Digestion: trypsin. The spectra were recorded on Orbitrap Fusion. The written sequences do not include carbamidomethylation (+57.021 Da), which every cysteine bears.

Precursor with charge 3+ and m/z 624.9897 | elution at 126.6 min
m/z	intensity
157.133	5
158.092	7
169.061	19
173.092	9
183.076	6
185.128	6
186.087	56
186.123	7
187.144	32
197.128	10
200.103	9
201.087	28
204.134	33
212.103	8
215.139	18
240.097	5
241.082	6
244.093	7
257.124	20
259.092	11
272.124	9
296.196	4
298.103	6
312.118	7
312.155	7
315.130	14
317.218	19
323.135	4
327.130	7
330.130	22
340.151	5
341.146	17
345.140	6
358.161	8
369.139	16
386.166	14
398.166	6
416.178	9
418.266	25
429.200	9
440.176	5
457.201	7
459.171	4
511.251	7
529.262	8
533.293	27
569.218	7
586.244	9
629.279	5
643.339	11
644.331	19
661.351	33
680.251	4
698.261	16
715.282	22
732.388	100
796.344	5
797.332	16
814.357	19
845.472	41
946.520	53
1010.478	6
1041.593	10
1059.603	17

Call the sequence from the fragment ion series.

The precursor at m/z 624.9897, charge 3+, has a neutral mass of 1871.947 Da.

Starting from water plus a proton (19.018), the y series reads from the C-terminus:
y2 204.134: +185.116 = possibly G + K
y3 317.218: +113.084 = L/I
y4 418.266: +101.048 = T
y5 533.293: +115.027 = D
y6 661.351: +128.058 = Q
y7 732.388: +71.037 = A
y8 845.472: +113.084 = L/I
y9 946.520: +101.048 = T
y10 1059.603: +113.083 = L/I
Interval from the last y ion to the full peptide (MH+): 813.35 = an open gap

b series, N-terminal end first, starting from the mass of a proton (1.007):
b2 186.087: +185.080 = possibly A + N, or G + Q
b3 257.124: +71.037 = A
b4 386.166: +129.042 = E
b5 457.201: +71.035 = A
b6 586.244: +129.043 = E
b7 715.282: +129.038 = E
b8 814.357: +99.075 = V

These steps get as far as [gap 185.080]AEAEEVLTLAQDTL[gap 185.116], leaving the gaps open. I and L are not distinguished.

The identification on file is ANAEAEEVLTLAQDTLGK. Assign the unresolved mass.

- AN: calculated 185.080, observed 185.080
- GK: calculated 185.116, observed 185.116
The peptide's calculated mass is 1871.948 Da.

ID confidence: very high, 99%
Fragment assignments:
- 732.388: y7
- 186.087: b2
- 946.520: y9
- 845.472: y8
- 661.351: y6
- 204.134: y2
- 187.144: internal LT-28
- 201.087: internal AE
- 533.293: y5
- 418.266: y4
- 330.130: internal EAE
- 715.282: b7
- 257.124: b3
- 814.357: b8
- 169.061: b2-17
- 644.331: y6-17
- 317.218: y3
- 215.139: internal LT
- 1059.603: y10
- 797.332: b8-17
- 698.261: b7-17
- 369.139: b4-17
- 386.166: b4
- 315.130: internal NAE
- 259.092: internal EE
- 643.339: y6-18
- 1041.593: y10-18
- 197.128: internal LT-18
- 173.092: internal AE-28
- 429.200: internal AEEV
- 416.178: internal AQDT
- 272.124: internal AEA
- 586.244: b6
- 200.103: internal AQ
- 358.161: internal EEV
- 186.123: y2-18
- 312.118: internal EAE-18
- 327.130: internal QDT-18
- 569.218: b6-17
- 158.092: a2
- 457.201: b5
- 244.093: internal QD
- 183.076: internal AE-18
- 345.140: internal QDT
- 241.082: internal EE-18
- 1010.478: b10-18
- 185.128: internal LA
- 796.344: b8-18
- 240.097: b3-17
- 157.133: internal LA-28
- 340.151: internal EEV-18
- 440.176: b5-17
- 459.171: internal EAEE